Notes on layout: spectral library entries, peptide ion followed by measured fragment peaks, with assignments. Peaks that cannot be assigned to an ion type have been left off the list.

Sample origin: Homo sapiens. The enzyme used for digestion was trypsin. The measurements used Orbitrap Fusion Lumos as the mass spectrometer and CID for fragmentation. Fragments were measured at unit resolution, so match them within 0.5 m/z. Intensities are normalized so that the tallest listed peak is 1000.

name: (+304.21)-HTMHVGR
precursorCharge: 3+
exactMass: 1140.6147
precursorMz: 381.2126
Mz: [468.28, 442.34, 375.26, 350.62, 331.21, 272.26, 234.73]
height: [142, 85, 1000, 92, 49, 102, 116]
ion: ["y4", "b1", "prec-H2O 3+", "y6 2+", "y3", "b2 2+", "y4 2+"]
Confidence in the match: 0.90

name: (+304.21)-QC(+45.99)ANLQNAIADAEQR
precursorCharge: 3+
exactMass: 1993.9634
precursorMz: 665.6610
Mz: [1008.56, 987.52, 880.47, 874.42, 873.51, 803.32, 802.42, 782.58, 767.44, 747.09, 689.46, 654.04, 619.29, 618.24, 597.27, 561.78, 558.36, 503.28, 432.33]
height: [81, 86, 111, 73, 140, 187, 363, 74, 126, 79, 905, 683, 113, 219, 1000, 118, 113, 81, 84]
ion: ["b6", "y9", "b5", "y8 iso1", "y8", "y7 iso1", "y7", "b12 2+", "b4", "b11 2+", "b10 2+ or y6", "b9 2+", "y5 iso1", "y5", "b8 2+", "b7 2+", "y10 2+", "y4", "y3"]
Confidence in the match: 0.99